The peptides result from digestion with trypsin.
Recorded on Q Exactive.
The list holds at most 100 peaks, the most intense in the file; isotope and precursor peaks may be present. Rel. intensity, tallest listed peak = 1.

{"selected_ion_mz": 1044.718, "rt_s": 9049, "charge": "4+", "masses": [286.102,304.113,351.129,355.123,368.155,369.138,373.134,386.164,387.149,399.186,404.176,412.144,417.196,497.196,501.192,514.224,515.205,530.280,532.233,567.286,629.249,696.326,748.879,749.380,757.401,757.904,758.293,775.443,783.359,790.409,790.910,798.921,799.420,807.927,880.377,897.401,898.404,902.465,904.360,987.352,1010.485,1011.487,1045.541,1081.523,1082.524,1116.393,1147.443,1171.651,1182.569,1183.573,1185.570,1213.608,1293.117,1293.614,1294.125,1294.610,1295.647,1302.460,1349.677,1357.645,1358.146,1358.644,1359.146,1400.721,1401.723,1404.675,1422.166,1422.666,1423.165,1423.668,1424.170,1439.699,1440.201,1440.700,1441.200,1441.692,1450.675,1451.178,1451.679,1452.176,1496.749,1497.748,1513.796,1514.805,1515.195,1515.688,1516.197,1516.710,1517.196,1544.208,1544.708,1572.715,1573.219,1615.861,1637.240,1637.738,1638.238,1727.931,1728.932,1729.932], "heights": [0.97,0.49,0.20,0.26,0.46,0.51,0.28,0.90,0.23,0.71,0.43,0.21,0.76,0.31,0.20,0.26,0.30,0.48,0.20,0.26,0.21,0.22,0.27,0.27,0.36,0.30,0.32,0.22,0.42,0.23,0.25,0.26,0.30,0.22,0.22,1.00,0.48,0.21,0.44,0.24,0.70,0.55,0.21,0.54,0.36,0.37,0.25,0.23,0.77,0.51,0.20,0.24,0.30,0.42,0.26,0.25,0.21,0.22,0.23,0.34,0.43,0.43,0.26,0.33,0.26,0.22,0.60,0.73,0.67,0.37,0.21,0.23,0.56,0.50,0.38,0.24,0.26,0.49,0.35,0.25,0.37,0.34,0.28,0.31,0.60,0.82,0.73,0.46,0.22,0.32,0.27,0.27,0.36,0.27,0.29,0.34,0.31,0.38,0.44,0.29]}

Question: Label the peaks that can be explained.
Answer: 404.18 y3 +QEQ; 532.23 y4 +Q; 904.36 y8; 1147.44 y11 +GGE; 304.11 b3 +DST; 417.20 b4 +L; 530.28 b5 +I; 902.47 b8 +MQL; 1171.65 b10 +LR; 1400.72 b12 +DN; 1513.80 b13 +L; 757.40 b13++; 807.93 b14++ +T; 1727.93 b15 +L; 1293.12 b22++; 1357.65 b23++ +E; 1422.17 b24++ +E; 1450.68 b25++ +G; 1515.20 b26++ +E; 386.16 y3-H2O; 387.15 y3-NH3; 514.22 y4-H2O; 515.21 y4-NH3; 286.10 b3-H2O; 399.19 b4-H2O; 798.92 b14-H2O++; 799.42 b14-NH3++; 373.13 int. EGEG; 757.90 b13++ 13C; 1293.61 b22++ 13C; 1294.13 b22++ 13C2; 1358.15 b23++ 13C; 1358.64 b23++ 13C2; 1359.15 b23++ 13C3; 1401.72 b12 13C; 1422.67 b24++ 13C; 1423.17 b24++ 13C2; 1423.67 b24++ 13C3; 1451.18 b25++ 13C; 1451.68 b25++ 13C2; 1452.18 b25++ 13C3; 1514.81 b13 13C; 1515.69 b26++ 13C; 1516.20 b26++ 13C2; 1516.71 b26++ 13C3; 1728.93 b15 13C; 1729.93 b15 13C2

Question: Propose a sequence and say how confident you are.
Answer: DSTLIMQLLRDNLTLWTSDHAC(+57.02)EEGEGGEGGEEQQEQ 0.99
Apparently also in the isolation window: AALPSHVVTMLDNFPTNLHPMSQFSAAITALNSESSFAR/4 at m/z 1044.02, with 567.29 y5; 696.33 y6; 775.44 b8; 783.36 y7; 897.40 y8; 1010.49 y9; 1081.52 y10; 1182.57 y11; 1295.65 y12; 1349.68 b13; 1496.75 b14